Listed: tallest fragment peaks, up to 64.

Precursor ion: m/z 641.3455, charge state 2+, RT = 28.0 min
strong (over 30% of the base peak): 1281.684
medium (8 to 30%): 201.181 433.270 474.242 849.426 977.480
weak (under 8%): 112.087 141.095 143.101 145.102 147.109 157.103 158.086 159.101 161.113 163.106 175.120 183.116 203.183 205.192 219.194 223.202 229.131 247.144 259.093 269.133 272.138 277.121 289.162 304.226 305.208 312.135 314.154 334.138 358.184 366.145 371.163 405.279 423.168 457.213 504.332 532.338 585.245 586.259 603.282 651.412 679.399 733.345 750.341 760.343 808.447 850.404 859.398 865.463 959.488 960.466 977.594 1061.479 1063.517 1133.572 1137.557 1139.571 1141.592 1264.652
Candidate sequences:
#1 (+304.21)-QVFEGQNR - 99%
Modifications: an iTRAQ 8-plex tag on the N-terminus
Precursor mass error: -1.2 ppm
Bond coverage: 7 of 7
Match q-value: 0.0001
Source protein: Protein ERGIC-53 (LMAN1, P49257)
Taxon: Homo sapiens
Order not shown by the fragments: none
Interpreted peaks: 175.120 y1+, 289.162 y2+, 474.242 y4+, 603.282 y5+, 750.341 y6+, 849.426 y7+, 433.270 b1+, 532.338 b2+, 679.399 b3+, 808.447 b4+, 865.463 b5+, 272.138 y2-NH3+, 457.213 y4-NH3+, 586.259 y5-NH3+, 405.279 a1+, 651.412 a3+, 1281.684 parent+, 334.138 internal FEG, 112.087 immonium R-NH3

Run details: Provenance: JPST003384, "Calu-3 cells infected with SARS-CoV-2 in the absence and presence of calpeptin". The sample material stems from Homo sapiens. The sample: strain: Calu-3; material: cells. Proteins were cut into peptides with trypsin. Recorded on TripleTOF 5600.